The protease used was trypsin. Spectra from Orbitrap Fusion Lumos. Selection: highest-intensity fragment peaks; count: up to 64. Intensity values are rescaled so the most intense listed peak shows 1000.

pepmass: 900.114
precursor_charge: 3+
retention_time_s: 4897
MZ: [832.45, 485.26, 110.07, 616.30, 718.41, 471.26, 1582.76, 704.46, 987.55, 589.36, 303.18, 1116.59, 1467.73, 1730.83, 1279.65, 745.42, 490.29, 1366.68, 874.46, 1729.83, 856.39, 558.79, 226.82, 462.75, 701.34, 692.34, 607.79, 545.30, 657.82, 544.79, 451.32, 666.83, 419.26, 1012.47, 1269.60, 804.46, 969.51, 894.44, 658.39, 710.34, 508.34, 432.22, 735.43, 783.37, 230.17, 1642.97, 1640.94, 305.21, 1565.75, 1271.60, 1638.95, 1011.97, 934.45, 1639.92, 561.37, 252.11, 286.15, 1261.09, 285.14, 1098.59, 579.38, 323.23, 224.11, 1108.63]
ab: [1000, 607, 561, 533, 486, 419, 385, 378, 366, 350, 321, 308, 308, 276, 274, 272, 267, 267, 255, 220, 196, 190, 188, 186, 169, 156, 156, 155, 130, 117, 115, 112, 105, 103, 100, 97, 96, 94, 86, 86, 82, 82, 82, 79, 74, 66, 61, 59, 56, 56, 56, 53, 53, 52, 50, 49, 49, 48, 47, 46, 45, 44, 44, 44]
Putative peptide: [TMTpro]-NAVENHFDTSYELESLLEQR
Probability: 0.99
Formula: C111[13C]7H181N29[15N]2O41
Theoretical neutral mass: 2697.3207 Da
Share of listed intensity explained: 76%
Backbone bonds with an ion: 18 of 19
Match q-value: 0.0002
Observed mass: 2697.320 Da
Matched peaks:
110.07,immonium H
224.11,int NH-CO
252.11,int NH
285.14,int HF
286.15,y2-NH3
303.18,y2
305.21,intact tag
419.26,b1
432.22,y3
485.26,b6^2
490.29,b2
545.30,y4
558.79,b7^2
561.37,a3
589.36,b3
607.79,b8-NH3^2
616.30,b8^2
657.82,b9-H2O^2
658.39,y5
666.83,b9^2
701.34,b10-H2O^2
710.34,b10^2
718.41,b4
745.42,y6
783.37,b11-NH3^2
804.46,a5
832.45,b5
856.39,b12^2
874.46,y7
894.44,prec-NH3^3
969.51,b6
987.55,y8
1011.97,b15-H2O^2
1012.47,b15-NH3^2
1279.65,y10
1366.68,y11
1467.73,y12
1582.76,b11
1729.83,y14
1730.83,y14 iso1